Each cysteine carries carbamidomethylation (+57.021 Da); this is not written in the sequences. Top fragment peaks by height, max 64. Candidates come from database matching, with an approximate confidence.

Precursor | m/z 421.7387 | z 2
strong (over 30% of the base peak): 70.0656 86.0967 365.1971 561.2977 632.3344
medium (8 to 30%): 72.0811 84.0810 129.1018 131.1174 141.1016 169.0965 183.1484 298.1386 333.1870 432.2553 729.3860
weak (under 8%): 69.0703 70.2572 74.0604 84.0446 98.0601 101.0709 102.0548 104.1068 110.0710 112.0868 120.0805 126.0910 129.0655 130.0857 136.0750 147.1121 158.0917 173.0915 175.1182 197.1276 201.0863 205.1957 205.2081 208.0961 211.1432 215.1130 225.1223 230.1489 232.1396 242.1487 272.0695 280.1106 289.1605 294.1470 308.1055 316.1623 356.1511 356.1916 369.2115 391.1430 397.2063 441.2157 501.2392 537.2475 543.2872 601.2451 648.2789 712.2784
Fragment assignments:
- y1 +R, 175.1182
- y2 +G, 232.1396
- y3 +T, 333.1870
- y4 +V, 432.2553
- y5 +E, 561.2977
- y6 +A, 632.3344
- y7 +P, 729.3860
- y7 2+, 365.1971
- b2 +IP, 211.1432
- y1-NH3, 158.0917
- y2-NH3, 215.1130
- y3-NH3, 316.1623
- y5-H2O, 543.2872
- y7-H2O 2+, 356.1916
- a2, 183.1484
- int PA-CO, 141.1016
- int PA, 169.0965
- int AE-CO, 173.0915
- int AE, 201.0863
- int PAE, 298.1386
- int PAEV, 397.2063
- immonium P, 70.0656
- immonium V, 72.0811
- immonium T, 74.0604
- immonium E-H2O, 84.0446
- immonium L/I, 86.0967
- immonium E, 102.0548
- immonium R-NH3, 112.0868
Peptide candidates:
1. IPAEVTGR, 0.99
Mods: none
Elemental formula: C36H63N11O12
Error: -3.5 ppm
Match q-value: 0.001
Protein: Titin (Ttn, A2ASS6)
Neutral mass: 841.463 Da
Order taken from the database: none

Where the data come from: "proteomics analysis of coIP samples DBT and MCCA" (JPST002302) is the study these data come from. Origin (species): Mus musculus. The protein sample was treated with trypsin for digestion. These are HCD spectra acquired on Q Exactive.